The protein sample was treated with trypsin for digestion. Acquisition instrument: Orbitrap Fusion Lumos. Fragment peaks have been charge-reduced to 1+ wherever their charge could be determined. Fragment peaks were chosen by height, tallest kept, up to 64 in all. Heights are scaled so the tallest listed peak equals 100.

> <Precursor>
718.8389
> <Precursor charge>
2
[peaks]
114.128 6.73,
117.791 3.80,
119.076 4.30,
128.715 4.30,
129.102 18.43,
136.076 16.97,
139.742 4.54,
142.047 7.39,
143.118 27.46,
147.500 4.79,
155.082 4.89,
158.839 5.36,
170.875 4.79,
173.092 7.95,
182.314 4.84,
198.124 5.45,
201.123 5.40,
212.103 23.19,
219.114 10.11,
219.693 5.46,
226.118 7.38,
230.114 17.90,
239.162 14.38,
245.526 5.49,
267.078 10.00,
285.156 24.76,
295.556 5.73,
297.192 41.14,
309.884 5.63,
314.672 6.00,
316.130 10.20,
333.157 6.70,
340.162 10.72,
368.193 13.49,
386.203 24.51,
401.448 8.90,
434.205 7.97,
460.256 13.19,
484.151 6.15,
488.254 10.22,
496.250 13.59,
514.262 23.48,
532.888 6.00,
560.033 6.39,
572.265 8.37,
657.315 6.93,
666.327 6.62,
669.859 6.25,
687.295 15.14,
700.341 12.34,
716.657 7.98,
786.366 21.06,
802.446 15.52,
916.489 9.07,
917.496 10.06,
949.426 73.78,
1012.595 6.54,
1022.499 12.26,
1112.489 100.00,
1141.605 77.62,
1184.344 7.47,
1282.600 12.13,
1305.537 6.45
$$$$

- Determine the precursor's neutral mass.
  Neutral mass = 2 × (m/z − 1.00728) = 1435.663 Da.

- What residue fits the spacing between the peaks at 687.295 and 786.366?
  Peak-to-peak difference 99.071; matches valine (V), residue mass 99.068.

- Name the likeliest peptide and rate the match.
  GPGLYYVDSEGNR[Label:13C(6)15N(4)]
Posterior probability: 99%

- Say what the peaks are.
  136.076: imm(Y), 155.082: b2, 212.103: b3, 460.256: a5, 488.254: b5, 572.265: y5, 687.295: y6, 786.366: y7, 949.426: y8, 1112.489: y9, 1282.600: y11

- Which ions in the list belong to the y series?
  y5, y6, y7, y8, y9 and y11.

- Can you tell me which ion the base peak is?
  What appears at m/z 1112.489 is y9, namely the last 9 residues (YYVDSEGNR), charge 1+.

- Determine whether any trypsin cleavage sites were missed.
  It has none.